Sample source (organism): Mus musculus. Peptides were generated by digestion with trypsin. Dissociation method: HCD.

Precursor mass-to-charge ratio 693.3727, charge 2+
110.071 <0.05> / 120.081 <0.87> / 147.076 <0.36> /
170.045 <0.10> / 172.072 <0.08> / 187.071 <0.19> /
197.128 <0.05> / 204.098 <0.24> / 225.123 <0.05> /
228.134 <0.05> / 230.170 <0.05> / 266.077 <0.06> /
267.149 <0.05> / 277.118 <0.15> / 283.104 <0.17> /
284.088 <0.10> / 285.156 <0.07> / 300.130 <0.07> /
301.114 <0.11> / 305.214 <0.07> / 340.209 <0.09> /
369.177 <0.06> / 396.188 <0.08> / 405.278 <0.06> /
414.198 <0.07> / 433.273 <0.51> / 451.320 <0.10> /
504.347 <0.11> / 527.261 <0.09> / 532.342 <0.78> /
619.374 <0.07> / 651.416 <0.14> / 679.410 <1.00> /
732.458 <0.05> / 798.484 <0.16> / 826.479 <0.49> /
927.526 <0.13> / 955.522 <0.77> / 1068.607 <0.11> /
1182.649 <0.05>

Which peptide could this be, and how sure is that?
[TMTpro]-QVFFELNGQ
Reliability: near certain

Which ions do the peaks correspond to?
ion	m/z
b3+	679.410
imm F	120.081
b2+	532.342
b5+	955.522
b1+	433.273
b4+	826.479
y1+	147.076
y2+	204.098
y2-NH3+	187.071
a4+	798.484
FE internal	277.118
a3+	651.416
a5+	927.526
y3-NH3+	301.114
b6+	1068.607
a2+	504.347
NG internal	172.072
tag ion	305.214
LNG internal	285.156
y4-NH3+	414.198
y3-H2O+	300.130
a1+	405.278
b7+	1182.649
LN internal	228.134